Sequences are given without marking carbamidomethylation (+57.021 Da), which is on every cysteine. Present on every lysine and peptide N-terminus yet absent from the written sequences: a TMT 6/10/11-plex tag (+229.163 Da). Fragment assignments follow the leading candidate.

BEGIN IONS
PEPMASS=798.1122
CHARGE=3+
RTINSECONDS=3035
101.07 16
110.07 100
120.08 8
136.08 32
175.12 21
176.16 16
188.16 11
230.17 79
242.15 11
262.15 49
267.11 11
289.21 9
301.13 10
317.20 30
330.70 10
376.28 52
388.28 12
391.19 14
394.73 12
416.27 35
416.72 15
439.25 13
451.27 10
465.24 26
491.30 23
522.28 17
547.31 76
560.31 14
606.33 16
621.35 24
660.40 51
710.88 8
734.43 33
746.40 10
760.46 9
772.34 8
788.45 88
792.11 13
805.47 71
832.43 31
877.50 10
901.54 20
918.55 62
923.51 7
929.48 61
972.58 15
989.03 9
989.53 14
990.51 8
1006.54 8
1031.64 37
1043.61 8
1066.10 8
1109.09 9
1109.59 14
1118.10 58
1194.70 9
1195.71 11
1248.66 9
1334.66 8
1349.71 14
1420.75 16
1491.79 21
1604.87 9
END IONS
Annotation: 175.12 = y1; 262.15 = y2; 391.19 = y3; 877.50 = y5; 439.25 = y5^2; 1006.54 = y6; 560.31 = y7^2; 1248.66 = y8; 1349.71 = y9; 1420.75 = y10; 710.88 = y10^2; 1491.79 = y11; 746.40 = y11^2; 1604.87 = y12; 923.51 = y14^2; 989.03 = y15^2; 317.20 = b1; 416.27 = b2; 547.31 = b3; 660.40 = b4; 788.45 = b5; 901.54 = b6; 972.58 = b7; 1043.61 = b8; 1066.10 = b15^2; 289.21 = a1; 388.28 = a2; 760.46 = a5; 792.11 = parent-H2O^3; 242.15 = int. LQ; 101.07 = Imm-Q; 230.17 = tag ion; 989.53 = y15^2 iso1
Shortlist:
1. SVMLQIAATELEKEESR - 0.99
Elemental formula: C97[13C]8H180N24[15N]2O34S | Theoretical neutral mass: 2391.3085 Da | Precursor error: +2.6 ppm | Share of listed intensity explained: 47% | Bond coverage: 15 of 16 | From protein: Troponin I, fast skeletal muscle (TNNI2, P48788) | Location: 20-36

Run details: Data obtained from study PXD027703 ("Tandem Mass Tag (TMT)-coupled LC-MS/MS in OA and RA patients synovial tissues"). The analysed material came from Homo sapiens. Sample details: run type: fraction series; material: synovial tissue; mixed groups: rheumatoid arthritis pools and osteoarthritis pools; extract: high pH reversed-phase peptide fraction. The protease here was trypsin. Run on Q Exactive, fragmented with HCD.